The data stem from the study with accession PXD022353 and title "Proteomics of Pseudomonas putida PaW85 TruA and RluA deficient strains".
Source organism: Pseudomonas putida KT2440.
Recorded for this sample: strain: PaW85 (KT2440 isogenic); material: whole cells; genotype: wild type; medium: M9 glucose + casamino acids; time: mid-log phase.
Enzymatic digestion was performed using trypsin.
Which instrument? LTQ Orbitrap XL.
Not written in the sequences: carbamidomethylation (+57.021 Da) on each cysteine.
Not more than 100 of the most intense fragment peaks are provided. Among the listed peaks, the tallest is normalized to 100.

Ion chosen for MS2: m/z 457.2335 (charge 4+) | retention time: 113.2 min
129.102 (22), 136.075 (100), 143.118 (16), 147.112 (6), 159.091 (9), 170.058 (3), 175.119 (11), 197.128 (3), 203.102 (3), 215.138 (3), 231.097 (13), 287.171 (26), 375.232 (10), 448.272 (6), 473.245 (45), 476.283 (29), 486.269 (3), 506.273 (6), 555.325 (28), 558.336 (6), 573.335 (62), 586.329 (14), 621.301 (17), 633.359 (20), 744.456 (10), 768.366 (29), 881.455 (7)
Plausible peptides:
1) SRTQLTEEIFDCAKK	99%
Mods: only the fixed ones; Chemical formula: C77H128N22O27S; Precursor error: +0.5 ppm; Intensity explained: 30%; Bond coverage: 7 of 14; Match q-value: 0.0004; Source protein: D-3-phosphoglycerate dehydrogenase (serA, Q88CM5); Residues: 61-75; Residues whose order the peaks leave open: S1-Q4, T6-E8, C12-K14
Fragment annotation: 129.102 y1-H2O; 147.112 y1; 473.245 b4; 506.273 y4; 558.336 a5; 586.329 b5; 621.301 y5; 768.366 y6; 881.455 y7